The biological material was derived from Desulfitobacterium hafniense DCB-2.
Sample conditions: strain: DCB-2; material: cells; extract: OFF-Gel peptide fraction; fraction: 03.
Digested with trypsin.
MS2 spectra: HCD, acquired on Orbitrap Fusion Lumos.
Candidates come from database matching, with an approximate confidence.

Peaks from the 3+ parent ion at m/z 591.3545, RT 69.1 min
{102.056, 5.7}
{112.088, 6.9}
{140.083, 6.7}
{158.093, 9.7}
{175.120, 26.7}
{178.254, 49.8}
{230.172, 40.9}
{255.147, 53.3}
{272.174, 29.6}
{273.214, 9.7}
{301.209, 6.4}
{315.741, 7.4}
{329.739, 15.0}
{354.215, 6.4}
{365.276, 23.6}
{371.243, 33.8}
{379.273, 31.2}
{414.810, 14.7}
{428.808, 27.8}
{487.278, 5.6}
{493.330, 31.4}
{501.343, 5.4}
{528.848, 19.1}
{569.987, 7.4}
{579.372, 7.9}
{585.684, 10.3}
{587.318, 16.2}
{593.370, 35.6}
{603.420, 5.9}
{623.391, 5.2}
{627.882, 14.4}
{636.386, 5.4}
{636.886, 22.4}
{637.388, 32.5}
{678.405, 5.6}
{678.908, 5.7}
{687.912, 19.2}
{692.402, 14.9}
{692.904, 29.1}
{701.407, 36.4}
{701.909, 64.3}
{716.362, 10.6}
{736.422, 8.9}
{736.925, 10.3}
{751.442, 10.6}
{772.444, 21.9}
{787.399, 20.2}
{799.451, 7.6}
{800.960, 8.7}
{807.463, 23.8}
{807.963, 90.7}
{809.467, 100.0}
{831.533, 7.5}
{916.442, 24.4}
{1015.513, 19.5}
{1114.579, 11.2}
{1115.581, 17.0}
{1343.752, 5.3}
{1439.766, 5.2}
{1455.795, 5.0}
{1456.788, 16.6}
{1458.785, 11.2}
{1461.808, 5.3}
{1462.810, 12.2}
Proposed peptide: [+229.1629]-AK[+229.1629]VVEAESEVPR
Probability correct: 0.99
PTMs: a TMT 6/10/11-plex tag on the N-terminus and a TMT 6/10/11-plex tag on K2
Theoretical neutral mass: 1771.0245 Da
Bonds covered: 11 of 11
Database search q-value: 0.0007
From protein: Flotillin-like protein FloA (floA, B8FYJ9)
Residues: 276-287
Measured neutral mass: 1771.042 Da
Order not fixed by the main ion series: none
Annotation:
175.120	y1
272.174	y2
371.243	y3
587.318	y5
716.362	y6
787.399	y7
916.442	y8
1015.513	y9
1114.579	y10
736.422	y11++
301.209	b1
329.739	b2++
379.273	b3++
428.808	b4++
493.330	b5++
528.848	b6++
593.370	b7++
636.886	b8++
701.407	b9++
158.093	y1-NH3
255.147	y2-NH3
354.215	y3-NH3
627.882	b8-H2O++
692.402	b9-H2O++
273.214	a1
102.056	imm. E
112.088	imm. R-NH3
230.172	cleaved tag
637.388	b8++ 13C
736.925	y11++ 13C